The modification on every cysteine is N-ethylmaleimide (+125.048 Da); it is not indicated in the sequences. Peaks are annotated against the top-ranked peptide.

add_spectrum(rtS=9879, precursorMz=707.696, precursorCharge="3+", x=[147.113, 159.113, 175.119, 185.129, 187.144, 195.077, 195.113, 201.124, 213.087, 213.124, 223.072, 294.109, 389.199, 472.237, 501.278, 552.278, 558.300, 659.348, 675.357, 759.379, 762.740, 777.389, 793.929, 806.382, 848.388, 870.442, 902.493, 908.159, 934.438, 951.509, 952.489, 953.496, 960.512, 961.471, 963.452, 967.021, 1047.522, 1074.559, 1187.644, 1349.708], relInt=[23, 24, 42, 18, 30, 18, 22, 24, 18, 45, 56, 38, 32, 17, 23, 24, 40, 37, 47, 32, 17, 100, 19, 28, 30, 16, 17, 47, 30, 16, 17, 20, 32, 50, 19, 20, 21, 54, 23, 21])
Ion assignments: y1 +R = 175.119; y4 +PQT = 501.278; y5 +G = 558.300; y6 +T = 659.348; y7 +M[Oxidation] = 806.382; y8 +Q = 934.438; y9 +L = 1047.522; b8 = 848.388; b9 +L = 961.471; b10 +L = 1074.559; b11 +L = 1187.644; y8-CH4SO = 870.442; b9-H2O^2 = 472.237
Peptide: RGEDFVGSLLLQM[Oxidation]TGPQTR
Match confidence: confident, 99%
Chemical formula: C90H149N27O30S
Intensity explained: 34%
Cleavages seen: 9 of 18
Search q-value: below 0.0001
Precursor neutral mass: 2120.066 Da

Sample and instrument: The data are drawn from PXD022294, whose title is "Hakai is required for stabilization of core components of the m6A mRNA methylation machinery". The biological material was derived from Drosophila melanogaster. Experimental condition: strain: S2R+; material: cells; genotype: control knockdown (lacZ dsRNA). Proteins were proteolysed with trypsin. Mass spectrometer Q Exactive Plus, fragmentation HCD.